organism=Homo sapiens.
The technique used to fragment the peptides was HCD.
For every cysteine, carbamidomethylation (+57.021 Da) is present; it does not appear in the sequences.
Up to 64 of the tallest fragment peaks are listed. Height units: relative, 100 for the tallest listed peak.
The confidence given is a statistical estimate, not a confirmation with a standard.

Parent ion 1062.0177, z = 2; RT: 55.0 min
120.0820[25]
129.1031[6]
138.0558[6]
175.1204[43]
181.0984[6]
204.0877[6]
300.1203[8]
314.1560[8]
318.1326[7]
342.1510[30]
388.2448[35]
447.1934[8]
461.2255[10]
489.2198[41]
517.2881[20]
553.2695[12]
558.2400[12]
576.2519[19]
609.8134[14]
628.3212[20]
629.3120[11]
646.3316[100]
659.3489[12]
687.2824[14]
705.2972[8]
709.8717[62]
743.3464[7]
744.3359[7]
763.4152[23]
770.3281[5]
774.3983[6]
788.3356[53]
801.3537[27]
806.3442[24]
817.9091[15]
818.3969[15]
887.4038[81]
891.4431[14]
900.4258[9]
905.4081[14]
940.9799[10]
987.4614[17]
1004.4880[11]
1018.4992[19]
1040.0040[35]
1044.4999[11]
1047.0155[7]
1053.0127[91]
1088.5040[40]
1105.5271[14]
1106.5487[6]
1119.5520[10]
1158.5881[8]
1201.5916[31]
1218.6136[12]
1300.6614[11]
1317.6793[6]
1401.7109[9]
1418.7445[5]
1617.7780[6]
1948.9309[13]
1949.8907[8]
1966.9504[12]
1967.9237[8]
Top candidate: [-17.0265]-QMVFSETVITSVGDEEGRR
Conf.: secure, 99%
Modifications: cyclisation to pyroglutamate on the N-terminus | Chemical formula: C89H143N25O33S | Monoisotopic mass: 2122.0001 Da | Matched intensity: 85% | Source protein: Dickkopf-related protein 3 (DKK3, Q9UBP4) | Location: 125-143 | Organism: Homo sapiens | Residues whose order the peaks leave open: Q1-M2, S11-D14, G17-R18
Peak identities:
646.3316: y5+
1053.0127: precursor-H2O++
887.4038: b8-H2O+
709.8717: y13++
788.3356: b7-H2O+
175.1204: y1+
489.2198: b4+
1088.5040: y10-NH3+
388.2448: y3+
1201.5916: y11-NH3+
342.1510: b3+
801.3537: y7-NH3+
120.0820: Imm-F
806.3442: b7+
517.2881: y4+
628.3212: y5-H2O+
1018.4992: b9+
576.2519: b5+
987.4614: y9-NH3+
817.9091: y15++
891.4431: y16++
905.4081: b8+
609.8134: y11++
1105.5271: y10+
687.2824: b6-H2O+
1218.6136: y11+
558.2400: b5-H2O+
659.3489: y12++
553.2695: y10++
629.3120: y5-NH3+
1300.6614: y12-NH3+
1004.4880: y9+
461.2255: a4+
940.9799: y17++
1119.5520: b10+
1401.7109: y13-NH3+
900.4258: y8-NH3+
300.1203: SET-H2O internal
705.2972: b6+
314.1560: a3+
743.3464: y6-H2O+
318.1326: SET internal
744.3359: y6-NH3+
774.3983: y14++
1617.7780: y15-NH3+
1317.6793: y12+
1418.7445: y13+